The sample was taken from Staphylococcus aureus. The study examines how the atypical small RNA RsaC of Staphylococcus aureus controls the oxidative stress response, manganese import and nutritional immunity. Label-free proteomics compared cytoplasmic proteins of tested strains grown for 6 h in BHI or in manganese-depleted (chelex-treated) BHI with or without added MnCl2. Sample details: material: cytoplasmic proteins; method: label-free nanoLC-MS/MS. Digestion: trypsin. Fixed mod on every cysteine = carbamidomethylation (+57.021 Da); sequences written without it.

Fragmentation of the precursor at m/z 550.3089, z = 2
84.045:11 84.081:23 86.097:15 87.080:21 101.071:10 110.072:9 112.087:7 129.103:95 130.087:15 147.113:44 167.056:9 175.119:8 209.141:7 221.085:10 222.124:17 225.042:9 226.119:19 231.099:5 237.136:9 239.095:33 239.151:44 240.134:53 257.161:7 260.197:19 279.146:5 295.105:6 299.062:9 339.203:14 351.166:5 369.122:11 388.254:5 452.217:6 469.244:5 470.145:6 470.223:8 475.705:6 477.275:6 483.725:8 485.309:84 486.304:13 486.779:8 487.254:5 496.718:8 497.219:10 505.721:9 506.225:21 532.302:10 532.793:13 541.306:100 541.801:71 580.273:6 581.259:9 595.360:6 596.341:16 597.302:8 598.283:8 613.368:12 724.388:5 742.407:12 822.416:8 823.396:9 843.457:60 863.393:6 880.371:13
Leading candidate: QKTEQPQIK
P(correct): 99%
Close rivals: none found
Modified residues: none; Precursor mass error: -0.1 ppm; Matched intensity: 70%; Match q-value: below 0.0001; Neutral mass: 1098.603 Da; Stretches of unproven order: Q1-K2
Peak assignments:
  84.05 E-H2O immonium
  84.08 K-NH3 immonium
  86.10 L/I immonium
  101.07 a1
  129.10 y1-H2O
  130.09 y1-NH3
  147.11 y1
  226.12 int QP
  231.10 int TE
  239.15 b2-H2O
  240.13 b2-NH3
  257.16 b2
  260.20 y2
  339.20 int PQI
  388.25 y3
  469.24 b4-H2O
  470.22 b4-NH3
  477.28 y8-H2O 2+
  485.31 y4
  487.25 b4
  541.31 precursor-H2O 2+
  541.80 precursor-NH3 2+
  596.34 y5-NH3
  597.30 b5-H2O
  598.28 b5-NH3
  613.37 y5
  742.41 y6
  822.42 b7-H2O
  823.40 b7-NH3
  843.46 y7